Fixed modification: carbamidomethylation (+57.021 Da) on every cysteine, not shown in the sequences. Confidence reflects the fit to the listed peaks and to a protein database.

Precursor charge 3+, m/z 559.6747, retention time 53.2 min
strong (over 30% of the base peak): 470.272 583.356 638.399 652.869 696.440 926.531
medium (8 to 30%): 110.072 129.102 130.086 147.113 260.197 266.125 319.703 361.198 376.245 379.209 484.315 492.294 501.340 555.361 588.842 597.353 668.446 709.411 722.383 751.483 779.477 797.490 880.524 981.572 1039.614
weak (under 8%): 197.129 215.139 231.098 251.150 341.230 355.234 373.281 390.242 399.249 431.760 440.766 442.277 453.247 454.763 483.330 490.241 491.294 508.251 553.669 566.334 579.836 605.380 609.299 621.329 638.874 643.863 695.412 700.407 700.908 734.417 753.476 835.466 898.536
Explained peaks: 147.11 y1; 260.20 y2; 373.28 y3; 501.34 y4; 638.40 y5; 319.70 y5++; 751.48 y6; 376.25 y6++; 880.52 y7; 440.77 y7++; 981.57 y8; 491.29 y8++; 341.23 b3; 470.27 b4; 583.36 b5; 696.44 b6; 797.49 b7; 399.25 b7++; 926.53 b8; 1039.61 b9; 588.84 b10++; 652.87 b11++; 709.41 b12++; 129.10 y1-H2O; 130.09 y1-NH3; 483.33 y4-H2O; 484.32 y4-NH3; 431.76 y7-H2O++; 695.41 y12-H2O++; 453.25 b4-NH3; 566.33 b5-NH3; 779.48 b7-H2O; 390.24 b7-H2O++; 454.76 b8-H2O++; 579.84 b10-H2O++; 643.86 b11-H2O++; 700.41 b12-H2O++; 442.28 a4; 555.36 a5; 668.45 a6; 898.54 a8; 553.67 p-H2O+++; 197.13 int LT-H2O; 215.14 int LT; 231.10 int TE; 251.15 int LH; 266.13 int HQ; 355.23 int QLI; 379.21 int LHQ; 492.29 int LHQL; 508.25 int ELHQ; 110.07 immonium H; 700.91 b12-H2O++ isotope
Plausible peptides:
* RIAELLTELHQLIK | firm, 99%
Elemental formula: C76H133N21O21; Precursor error: +2.3 ppm; Matched intensity: 91%; Bond coverage: 11 of 13; Protein's organism: Homo sapiens; Measured neutral mass: 1676.002 Da; Residues the ladder does not order: R1-A3

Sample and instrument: Organism: Homo sapiens. Fragmentation method: HCD.